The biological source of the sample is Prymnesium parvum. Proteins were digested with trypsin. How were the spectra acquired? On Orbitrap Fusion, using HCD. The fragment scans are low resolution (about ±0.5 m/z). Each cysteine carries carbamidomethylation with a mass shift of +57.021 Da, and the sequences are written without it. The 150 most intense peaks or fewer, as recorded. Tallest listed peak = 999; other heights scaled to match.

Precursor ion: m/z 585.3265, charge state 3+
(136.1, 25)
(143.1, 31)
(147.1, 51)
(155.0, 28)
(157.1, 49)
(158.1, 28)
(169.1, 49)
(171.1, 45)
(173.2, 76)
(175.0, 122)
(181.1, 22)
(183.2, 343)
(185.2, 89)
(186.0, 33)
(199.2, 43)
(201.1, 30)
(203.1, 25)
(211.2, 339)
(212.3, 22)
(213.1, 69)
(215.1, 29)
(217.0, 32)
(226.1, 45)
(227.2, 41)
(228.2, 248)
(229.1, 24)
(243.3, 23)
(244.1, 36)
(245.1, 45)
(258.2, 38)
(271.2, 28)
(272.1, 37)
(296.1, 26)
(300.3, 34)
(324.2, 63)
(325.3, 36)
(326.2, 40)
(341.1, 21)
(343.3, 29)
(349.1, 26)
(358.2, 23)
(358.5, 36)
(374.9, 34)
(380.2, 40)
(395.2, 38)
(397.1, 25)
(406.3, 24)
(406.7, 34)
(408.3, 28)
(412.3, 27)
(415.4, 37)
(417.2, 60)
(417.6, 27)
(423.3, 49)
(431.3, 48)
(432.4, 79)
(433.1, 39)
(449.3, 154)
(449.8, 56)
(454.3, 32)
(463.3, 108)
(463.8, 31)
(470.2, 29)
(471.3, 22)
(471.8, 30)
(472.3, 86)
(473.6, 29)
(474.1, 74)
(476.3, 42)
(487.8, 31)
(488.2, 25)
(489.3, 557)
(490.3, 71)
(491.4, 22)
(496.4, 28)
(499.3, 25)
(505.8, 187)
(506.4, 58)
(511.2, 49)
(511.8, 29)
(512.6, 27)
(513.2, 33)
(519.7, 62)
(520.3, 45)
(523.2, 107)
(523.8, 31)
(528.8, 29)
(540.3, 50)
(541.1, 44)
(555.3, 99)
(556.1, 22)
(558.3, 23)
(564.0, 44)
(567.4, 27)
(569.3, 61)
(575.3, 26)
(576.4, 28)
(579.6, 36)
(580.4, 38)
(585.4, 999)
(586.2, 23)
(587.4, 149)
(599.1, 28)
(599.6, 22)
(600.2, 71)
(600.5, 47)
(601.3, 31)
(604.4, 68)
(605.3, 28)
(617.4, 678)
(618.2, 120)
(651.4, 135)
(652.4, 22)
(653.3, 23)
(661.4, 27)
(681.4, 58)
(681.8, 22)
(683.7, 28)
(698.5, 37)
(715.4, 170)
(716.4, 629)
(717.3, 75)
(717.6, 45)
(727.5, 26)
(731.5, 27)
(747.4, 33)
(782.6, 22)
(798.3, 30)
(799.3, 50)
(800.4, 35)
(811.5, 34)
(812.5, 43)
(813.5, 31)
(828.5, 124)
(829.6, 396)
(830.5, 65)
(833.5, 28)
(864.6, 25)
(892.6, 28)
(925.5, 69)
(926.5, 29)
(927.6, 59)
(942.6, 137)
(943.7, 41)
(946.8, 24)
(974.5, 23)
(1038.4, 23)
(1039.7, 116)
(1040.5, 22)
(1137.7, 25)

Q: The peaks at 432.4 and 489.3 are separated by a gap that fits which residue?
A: They sit 56.9 apart, and that matches glycine (G) (residue mass 57.0).

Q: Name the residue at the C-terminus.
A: R, arginine.

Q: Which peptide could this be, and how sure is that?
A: ARPM[Oxidation]DKPILVQGGSLR (confidence 99%)

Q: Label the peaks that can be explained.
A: 175.0: y(1), 432.4: y(4), 489.3: y(5), 617.4: y(6), 716.4: y(7), 829.6: y(8), 942.6: y(9), 1039.7: y(10), 228.2: b(2), 587.4: b(5), 715.4: b(6), 925.5: b(8), 463.3: b(8) 2+, 1137.7: b(10), 211.2: b(2)-NH3, 681.4: b(13)-H2O 2+, 490.3: y(5) isotope, 618.2: y(6) isotope, 717.3: y(7) isotope, 830.5: y(8) isotope, 926.5: b(8) isotope, 943.7: y(9) isotope

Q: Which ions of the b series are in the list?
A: b2, b5, b6, b8 and b10.

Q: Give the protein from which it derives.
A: Uncharacterized protein (AB1Y20_017480, A0AB34JMS8), residues 47 to 62.

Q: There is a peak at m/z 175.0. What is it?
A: Assignment for m/z 175.0: y(1), i.e. the last residue (R), charge 1+.

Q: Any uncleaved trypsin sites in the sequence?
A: No missed sites.